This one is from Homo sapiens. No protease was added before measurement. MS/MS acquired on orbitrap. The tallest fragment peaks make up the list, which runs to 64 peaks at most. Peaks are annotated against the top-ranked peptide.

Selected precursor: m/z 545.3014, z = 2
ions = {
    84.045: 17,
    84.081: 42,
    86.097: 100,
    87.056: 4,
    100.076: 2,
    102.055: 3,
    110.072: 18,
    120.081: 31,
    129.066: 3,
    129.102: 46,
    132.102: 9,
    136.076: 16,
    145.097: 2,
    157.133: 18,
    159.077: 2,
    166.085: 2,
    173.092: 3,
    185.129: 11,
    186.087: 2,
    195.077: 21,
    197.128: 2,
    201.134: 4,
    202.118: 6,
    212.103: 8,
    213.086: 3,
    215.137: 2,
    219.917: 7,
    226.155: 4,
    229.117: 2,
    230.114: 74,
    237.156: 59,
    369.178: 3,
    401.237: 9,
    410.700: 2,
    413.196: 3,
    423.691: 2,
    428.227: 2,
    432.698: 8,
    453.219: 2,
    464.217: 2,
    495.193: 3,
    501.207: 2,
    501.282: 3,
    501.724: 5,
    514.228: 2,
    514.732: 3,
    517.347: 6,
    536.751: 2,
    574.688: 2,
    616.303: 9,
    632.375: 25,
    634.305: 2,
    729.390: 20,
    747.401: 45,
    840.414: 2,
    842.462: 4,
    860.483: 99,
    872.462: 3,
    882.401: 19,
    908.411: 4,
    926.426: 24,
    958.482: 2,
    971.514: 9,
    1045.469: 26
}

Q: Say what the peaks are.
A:
y(1) +I	132.10
y(4) +RTK	517.35
y(5) +D	632.38
y(6) +D	747.40
y(7) +L	860.48
b(2) +TQ	230.11
y(6)-H2O	729.39
y(8)-NH3	971.51
b(2)-H2O	212.10
b(2)-NH3	213.09
a(2)	202.12
int(LD)	229.12
int(DRTK)	501.28
Imm-Q-NH3	84.05
Imm-K-NH3	84.08
Imm-L/I	86.10

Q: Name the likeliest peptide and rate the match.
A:
  TQLDDRTKI [high, 99%]

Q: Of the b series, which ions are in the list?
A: b2.